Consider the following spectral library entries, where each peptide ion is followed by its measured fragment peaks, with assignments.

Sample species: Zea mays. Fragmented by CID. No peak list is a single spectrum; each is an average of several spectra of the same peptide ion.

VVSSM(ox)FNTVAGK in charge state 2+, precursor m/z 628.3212
275.167: 11.6 y_3
374.233: 7.7 y_4
475.280: 11.2 y_5
520.239: 10.8 b_5
529.243: 15.1 y_10++
578.779: 10.5 y_11++
589.322: 18.8 y_6
596.313: 6.9 parent-CH4SO++
596.812: 7.0 parent-CH4SO++ iso1
619.307: 23.8 parent-H2O++
666.244: 6.7
736.389: 44.7 y_7
765.312: 9.3
883.423: 21.1 y_8
906.451: 9.3 y_9-CH4SO
970.454: 31.7 y_9
993.485: 30.0 y_10-CH4SO
1030.530: 10.3
1039.470: 7.7 y_10-H2O
1057.484: 100.0 y_10
1156.550: 9.1 y_11
Est. probability: 0.99

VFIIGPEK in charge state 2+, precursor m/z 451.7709
199.172: 4.0
200.104: 4.4
219.150: 14.4 a_2
223.140: 5.3
233.160: 9.0
247.138: 5.9 b_2
259.131: 5.6 y_2-NH3
260.193: 3.6
277.087: 3.7
298.170: 5.0
317.216: 3.5
321.451: 4.1
321.688: 5.5
326.164: 15.3
327.161: 4.3
334.170: 4.1
360.223: 7.2 b_3
367.155: 4.7
373.205: 15.1 y_3
383.189: 5.3
397.200: 9.6 internal IGPE
413.188: 4.9 y_4-NH3
413.226: 4.4
417.286: 4.1
419.232: 3.8
430.221: 70.7 y_4
431.202: 9.0
431.210: 12.1
431.233: 14.9
434.226: 4.1
458.240: 3.5
468.277: 7.6
496.260: 3.8
498.263: 3.9
516.276: 5.7
539.776: 5.7
543.302: 81.2 y_5
545.317: 9.2
547.316: 6.3
552.325: 4.1
561.820: 4.5
575.185: 3.8
581.334: 3.7
606.350: 5.2
608.831: 4.0
615.359: 8.6
621.359: 8.3
622.339: 3.8
625.321: 6.8
642.372: 89.4
644.354: 4.0
645.328: 3.6
656.387: 100.0 y_6
660.408: 3.6
676.433: 5.3
689.333: 6.6
694.356: 4.6
720.331: 4.6
735.304: 5.7
745.357: 3.5
755.450: 7.3
790.373: 4.0
803.463: 37.4 y_7
803.578: 4.2
Est. probability: 0.99